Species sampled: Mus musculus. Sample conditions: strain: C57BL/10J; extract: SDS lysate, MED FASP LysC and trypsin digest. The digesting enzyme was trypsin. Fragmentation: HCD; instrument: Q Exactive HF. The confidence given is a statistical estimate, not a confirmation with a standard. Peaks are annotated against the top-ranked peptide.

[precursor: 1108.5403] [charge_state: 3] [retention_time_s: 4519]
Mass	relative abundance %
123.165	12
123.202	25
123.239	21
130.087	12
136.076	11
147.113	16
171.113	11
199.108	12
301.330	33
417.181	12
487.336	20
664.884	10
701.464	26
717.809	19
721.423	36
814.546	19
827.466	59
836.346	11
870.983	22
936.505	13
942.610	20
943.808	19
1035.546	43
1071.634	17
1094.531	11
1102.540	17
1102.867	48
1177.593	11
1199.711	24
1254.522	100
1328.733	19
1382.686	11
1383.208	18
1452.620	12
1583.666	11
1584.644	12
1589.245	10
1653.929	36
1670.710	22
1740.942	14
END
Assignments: {"147.11": "y1 +K", "487.34": "y4 +RAI", "701.46": "y6 +TI", "814.55": "y7 +L", "942.61": "y8 +Q", "1071.63": "y9 +E", "1199.71": "y10 +Q", "1328.73": "y11 +E", "664.88": "y11^2", "721.42": "y12^2 +L", "1653.93": "y14 +PD", "827.47": "y14^2", "1740.94": "y15 +S", "870.98": "y15^2", "936.51": "y16^2 +M", "1035.55": "y18^2 +PT", "1254.52": "b12", "1452.62": "b14 +PT", "1583.67": "b15 +M", "1670.71": "b16 +S", "1589.25": "b29^2", "130.09": "y1-17", "717.81": "b14-18^2", "1102.54": "precursor-18^3", "1102.87": "precursor-17^3", "171.11": "internal PT-28", "199.11": "internal PT", "417.18": "internal PTMS", "136.08": "imm(Y)"}
Sequence: YSEDSRETTGGAPTMSPDLEQEQLTIRAIK
Posterior probability: 90%
Could also be: none close
Modified residues: none; Chemical formula: C139H227N39O53S; Calculated monoisotopic mass: 3322.5987 Da; Precursor error: +0.1 ppm; Bonds covered: 13 of 29; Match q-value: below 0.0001; Protein: Reticulon-3 (Rtn3, Q9ES97); Protein positions: 658-687; Protein's organism: Mus musculus; Neutral mass: 3322.599 Da; Residues the ladder does not order: Y1-A12, P13-T14, P17-D18, T25-I26, R27-I29